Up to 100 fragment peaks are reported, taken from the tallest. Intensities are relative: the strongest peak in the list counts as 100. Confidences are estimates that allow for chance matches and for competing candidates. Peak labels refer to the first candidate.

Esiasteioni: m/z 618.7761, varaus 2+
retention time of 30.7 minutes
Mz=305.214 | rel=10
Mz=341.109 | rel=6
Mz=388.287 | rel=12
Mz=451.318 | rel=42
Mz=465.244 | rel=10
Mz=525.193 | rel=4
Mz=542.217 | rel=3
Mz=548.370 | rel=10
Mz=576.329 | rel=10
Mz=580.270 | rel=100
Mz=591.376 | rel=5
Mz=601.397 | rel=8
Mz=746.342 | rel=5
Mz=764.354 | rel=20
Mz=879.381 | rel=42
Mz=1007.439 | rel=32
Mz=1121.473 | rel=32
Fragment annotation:
465.244 → b_1 +[TMTpro]-C[Carbamidomethyl]
580.270 → b_2 +D
764.354 → b_4 +PS
879.381 → b_5 +D
1007.439 → b_6 +Q
1121.473 → b_7 +N
542.217 → y_5-H2O
746.342 → b_4-H2O
305.214 → intact tag
Call: [TMTpro]-C[Carbamidomethyl]DPSDQNP (99%)
Modifications: a TMTpro tag on the N-terminus and carbamidomethylation on C1
Precursor error: -3.0 ppm
Explained intensity: 73%
From protein: Sorbitol dehydrogenase (SORD, Q00796)
Species: Homo sapiens
Precursor neutral mass: 1235.538 Da

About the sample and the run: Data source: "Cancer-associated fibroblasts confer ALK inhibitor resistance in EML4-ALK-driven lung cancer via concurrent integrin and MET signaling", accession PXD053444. Sample: Homo sapiens. Sample conditions: run type: fraction series; extract: whole proteome (no phospho-enrichment); tmt channels: vehicle (DMSO) or ALK inhibitor (AL1), monoculture or coculture with fibroblasts, 4 replicates each; fraction: 19. Protease used: trypsin. Measured on Q Exactive.